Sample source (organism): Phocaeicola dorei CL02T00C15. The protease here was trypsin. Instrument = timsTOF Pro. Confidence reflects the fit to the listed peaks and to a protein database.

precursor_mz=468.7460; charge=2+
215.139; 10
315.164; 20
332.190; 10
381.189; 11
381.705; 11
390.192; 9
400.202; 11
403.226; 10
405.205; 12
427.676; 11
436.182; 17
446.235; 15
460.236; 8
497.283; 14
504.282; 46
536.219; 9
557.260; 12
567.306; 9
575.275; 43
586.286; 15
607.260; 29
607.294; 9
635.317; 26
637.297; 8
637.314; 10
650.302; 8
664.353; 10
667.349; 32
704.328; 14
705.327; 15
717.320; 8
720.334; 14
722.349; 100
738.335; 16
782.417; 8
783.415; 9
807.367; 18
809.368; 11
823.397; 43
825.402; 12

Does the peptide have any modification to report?
No, there is none to report.

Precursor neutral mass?
935.477 Da = 2 × (m/z − 1.00728).

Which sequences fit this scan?
LTSMTAQGK
Estimated probability: 99%

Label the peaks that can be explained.
332.190 → y3
403.226 → y4
504.282 → y5
635.317 → y6
722.349 → y7
823.397 → y8
215.139 → b2
315.164 → y3-NH3
704.328 → y7-H2O
705.327 → y7-NH3
460.236 → parent-NH3(2+)

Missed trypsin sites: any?
No.

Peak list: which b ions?
b2.